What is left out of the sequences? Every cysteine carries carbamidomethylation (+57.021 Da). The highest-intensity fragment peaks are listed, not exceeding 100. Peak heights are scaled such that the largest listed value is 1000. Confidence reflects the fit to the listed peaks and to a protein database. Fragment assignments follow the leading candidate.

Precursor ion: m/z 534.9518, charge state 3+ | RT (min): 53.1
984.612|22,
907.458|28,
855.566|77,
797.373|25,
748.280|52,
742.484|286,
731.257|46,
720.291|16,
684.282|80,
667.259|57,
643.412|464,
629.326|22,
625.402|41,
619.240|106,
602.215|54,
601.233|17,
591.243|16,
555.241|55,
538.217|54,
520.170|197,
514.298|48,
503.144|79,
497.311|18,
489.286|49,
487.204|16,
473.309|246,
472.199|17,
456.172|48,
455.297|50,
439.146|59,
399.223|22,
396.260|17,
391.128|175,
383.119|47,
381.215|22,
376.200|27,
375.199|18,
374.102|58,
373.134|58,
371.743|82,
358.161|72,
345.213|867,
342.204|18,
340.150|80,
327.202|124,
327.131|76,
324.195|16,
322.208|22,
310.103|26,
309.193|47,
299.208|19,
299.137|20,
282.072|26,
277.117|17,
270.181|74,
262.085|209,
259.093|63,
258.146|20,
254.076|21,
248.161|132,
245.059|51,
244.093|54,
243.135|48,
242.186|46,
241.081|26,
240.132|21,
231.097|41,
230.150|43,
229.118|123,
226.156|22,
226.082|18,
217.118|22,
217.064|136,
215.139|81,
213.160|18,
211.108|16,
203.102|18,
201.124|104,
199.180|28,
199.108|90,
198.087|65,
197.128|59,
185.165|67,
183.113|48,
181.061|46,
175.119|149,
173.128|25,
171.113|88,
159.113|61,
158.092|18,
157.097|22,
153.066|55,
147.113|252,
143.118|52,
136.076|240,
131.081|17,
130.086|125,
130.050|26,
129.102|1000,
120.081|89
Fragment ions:
147.113	y(1) +K
248.161	y(2) +T
345.213	y(3) +P
473.309	y(4) +K
643.412	y(6) +GI
322.208	y(6) 2+
742.484	y(7) +V
371.743	y(7) 2+
855.566	y(8) +I
984.612	y(9) +E
262.085	b(2) +M[+15.9949]N
391.128	b(3) +E
520.170	b(4) +E
619.240	b(5) +V
748.280	b(6) +E
129.102	y(1)-H2O
130.086	y(1)-NH3
230.150	y(2)-H2O
327.202	y(3)-H2O
455.297	y(4)-H2O
625.402	y(6)-H2O
198.087	b(2)-CH4SO
245.059	b(2)-NH3
327.131	b(3)-CH4SO
374.102	b(3)-NH3
456.172	b(4)-CH4SO
503.144	b(4)-NH3
555.241	b(5)-CH4SO
601.233	b(5)-H2O
602.215	b(5)-NH3
684.282	b(6)-CH4SO
731.257	b(6)-NH3
797.373	b(7)-CH4SO
591.243	a(5)
720.291	a(6)
143.118	int. GI-CO
157.097	int. VG
171.113	int. GI
185.165	int. IV-CO
199.108	int. PT
201.124	int. EV-CO
211.108	int. EV-H2O
213.160	int. IV
215.139	int. EI-CO
226.082	int. NE-H2O
226.156	int. KP
229.118	int. EV
231.097	int. EE-CO
241.081	int. EE-H2O
242.186	int. IK
243.135	int. EI
244.093	int. NE
259.093	int. EE
270.181	int. IVG
299.208	int. GIK
340.150	int. EEV-H2O
342.204	int. VEI
358.161	int. EEV
373.134	int. NEE
396.260	int. GIKP
399.223	int. EIVG
487.204	int. EEVE
Best match: M[+15.9949]NEEVEIVGIKPTK
Chance of being right: 0.99
Formula: C69H119N17O24S | Calculated monoisotopic mass: 1601.8335 Da | Error: +0.1 ppm | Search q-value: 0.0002 | Taxon: Treponema denticola | Observed mass: 1601.834 Da | Order not fixed by the main ion series: M1-N2, G9-I10

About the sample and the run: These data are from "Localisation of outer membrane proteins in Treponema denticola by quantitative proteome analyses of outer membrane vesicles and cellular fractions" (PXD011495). This sample is of Treponema denticola ATCC 35405 origin. Sample details: strain: ATCC 35405. The proteins underwent trypsin digestion. The mass spectrometer was Q Exactive.